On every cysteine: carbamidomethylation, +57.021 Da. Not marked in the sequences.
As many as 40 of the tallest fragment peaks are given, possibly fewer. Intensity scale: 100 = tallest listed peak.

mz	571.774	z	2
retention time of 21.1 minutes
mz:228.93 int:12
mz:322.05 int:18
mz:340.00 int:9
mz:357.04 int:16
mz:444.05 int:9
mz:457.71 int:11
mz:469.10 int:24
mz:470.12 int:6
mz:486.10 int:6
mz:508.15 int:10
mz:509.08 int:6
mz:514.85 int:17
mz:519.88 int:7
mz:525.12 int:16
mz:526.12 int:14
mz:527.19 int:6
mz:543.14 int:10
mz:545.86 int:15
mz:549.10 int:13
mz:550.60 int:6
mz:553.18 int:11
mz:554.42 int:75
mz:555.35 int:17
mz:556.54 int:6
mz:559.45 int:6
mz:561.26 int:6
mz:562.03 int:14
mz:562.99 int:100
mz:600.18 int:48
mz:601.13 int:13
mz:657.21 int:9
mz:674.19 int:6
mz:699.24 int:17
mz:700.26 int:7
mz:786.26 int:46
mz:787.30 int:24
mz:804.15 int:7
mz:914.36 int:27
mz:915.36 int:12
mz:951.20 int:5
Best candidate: NNQSVMFFR
Probability: 99%
Modifications: none; Chemical formula: C50H75N15O14S; Calculated mass: 1141.5339 Da; Intensity explained: 68%; Measured neutral mass: 1141.533 Da; Stretches of unproven order: F8-R9
Peak identities: {"precursor-H2O++": 562.99, "y4+": 600.18, "y6+": 786.26, "y7+": 914.36, "y3+": 469.10, "y6+ 13C": 787.30, "y2+": 322.05, "y5+": 699.24, "y8++": 514.85, "b3+": 357.04, "b5-H2O+": 525.12, "y4+ 13C": 601.13, "y7+ 13C": 915.36, "b2+": 228.93, "y7++": 457.71, "b5+": 543.14, "b3-NH3+": 340.00, "b6-NH3+": 657.21, "b4+": 444.05, "b7-NH3+": 804.15, "y5+ 13C": 700.26, "y3+ 13C": 470.12, "b6+": 674.19, "b8-NH3+": 951.20}

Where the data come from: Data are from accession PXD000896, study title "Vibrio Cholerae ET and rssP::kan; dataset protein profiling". Sampled organism(s): Vibrio cholerae. Sample details: strain: N16961 (El Tor O1); material: culture supernatant; genotype: rssP::kan (rhombosortase VC1981 insertion mutant); medium: LB broth; fraction: gel segment 10. Cleaved with trypsin. Instrument of acquisition: LTQ Orbitrap Velos. Fragment tolerance: 0.5 m/z.